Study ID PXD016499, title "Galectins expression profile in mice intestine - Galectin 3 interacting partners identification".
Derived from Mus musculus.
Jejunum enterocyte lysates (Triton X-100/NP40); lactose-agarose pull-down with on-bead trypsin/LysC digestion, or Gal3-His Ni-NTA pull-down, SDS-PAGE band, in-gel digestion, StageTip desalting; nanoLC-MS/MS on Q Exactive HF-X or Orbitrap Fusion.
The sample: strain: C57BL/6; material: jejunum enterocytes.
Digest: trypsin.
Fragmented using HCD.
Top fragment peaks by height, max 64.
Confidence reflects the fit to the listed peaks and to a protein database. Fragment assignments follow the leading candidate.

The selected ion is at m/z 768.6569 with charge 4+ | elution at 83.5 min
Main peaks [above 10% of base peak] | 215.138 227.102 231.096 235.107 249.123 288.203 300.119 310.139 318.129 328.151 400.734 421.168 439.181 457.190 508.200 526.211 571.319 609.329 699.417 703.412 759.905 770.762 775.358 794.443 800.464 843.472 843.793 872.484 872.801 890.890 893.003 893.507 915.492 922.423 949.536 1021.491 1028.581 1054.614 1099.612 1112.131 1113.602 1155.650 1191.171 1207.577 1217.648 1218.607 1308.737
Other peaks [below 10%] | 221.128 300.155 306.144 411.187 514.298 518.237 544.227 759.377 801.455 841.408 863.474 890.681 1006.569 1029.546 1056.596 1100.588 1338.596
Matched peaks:
- b2, 227.102
- internal TE, 231.096
- internal SF, 235.107
- y2, 288.203
- internal SDP, 300.119
- a3, 300.155
- internal SFA, 306.144
- b3-18, 310.139
- internal TES, 318.129
- b3, 328.151
- y7^2, 400.734
- b4-18, 439.181
- b4, 457.190
- y4, 514.298
- b5-18, 526.211
- b5, 544.227
- y5, 571.319
- y6, 699.417
- y19^3, 703.412
- y21^3, 770.762
- y22^3, 794.443
- y7, 800.464
- y23^3, 843.472
- y24^3, 872.484
- y16^2, 893.003
- y16^2 isotope, 893.507
- y8, 915.492
- y17^2, 949.536
- y9, 1028.581
- y19^2, 1054.614
- y10, 1099.612
- y20^2, 1112.131
- y21^2, 1155.650
- y22^2, 1191.171
Candidate peptides:
1) (+26.02)-EATESFASDPILYRPVAVALDTKGPEIR: 90%
Share of listed intensity explained: 66%
Cleavages seen: 18 of 27
Protein: Pyruvate kinase PKM (Pkm, P52480)
Location: 93-120
Organism: Mus musculus
Measured neutral mass: 3070.598 Da
Order not fixed by the main ion series: E1-A2, P10-I11, Y13-V18, P25-E26, I27-R28